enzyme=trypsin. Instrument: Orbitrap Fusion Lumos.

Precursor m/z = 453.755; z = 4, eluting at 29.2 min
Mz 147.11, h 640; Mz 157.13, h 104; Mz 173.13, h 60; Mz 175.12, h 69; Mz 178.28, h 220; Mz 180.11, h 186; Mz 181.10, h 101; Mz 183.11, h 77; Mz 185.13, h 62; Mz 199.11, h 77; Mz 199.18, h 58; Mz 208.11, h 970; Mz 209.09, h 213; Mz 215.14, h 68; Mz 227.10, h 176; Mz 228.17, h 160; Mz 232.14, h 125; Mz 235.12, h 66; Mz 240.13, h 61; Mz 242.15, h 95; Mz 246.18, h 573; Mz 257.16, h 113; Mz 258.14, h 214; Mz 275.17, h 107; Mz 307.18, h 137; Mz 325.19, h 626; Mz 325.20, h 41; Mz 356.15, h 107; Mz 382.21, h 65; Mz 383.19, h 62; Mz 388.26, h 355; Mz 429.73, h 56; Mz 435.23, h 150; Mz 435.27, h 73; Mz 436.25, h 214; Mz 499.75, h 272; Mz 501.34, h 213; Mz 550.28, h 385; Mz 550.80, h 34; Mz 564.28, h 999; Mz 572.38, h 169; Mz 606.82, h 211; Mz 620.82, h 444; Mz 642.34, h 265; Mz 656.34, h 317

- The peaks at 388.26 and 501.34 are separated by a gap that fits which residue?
  Taking the difference yields 113.08, in agreement with leucine or isoleucine (L/I), residue mass 113.08.

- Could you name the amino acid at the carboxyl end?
  Lysine (K)

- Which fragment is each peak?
  147.11 = y1 +K; 275.17 = y2 +Q; 388.26 = y3 +L; 501.34 = y4 +I; 572.38 = y5 +A; 435.23 = b7 2+; 499.75 = b8 2+ +E; 564.28 = b9 2+ +E; 620.82 = b10 2+ +L; 656.34 = b11 2+ +A; 257.16 = y2-H2O; 258.14 = y2-NH3

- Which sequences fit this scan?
  RQLAERDEELAILQK
Confidence in the match: very strong, 99%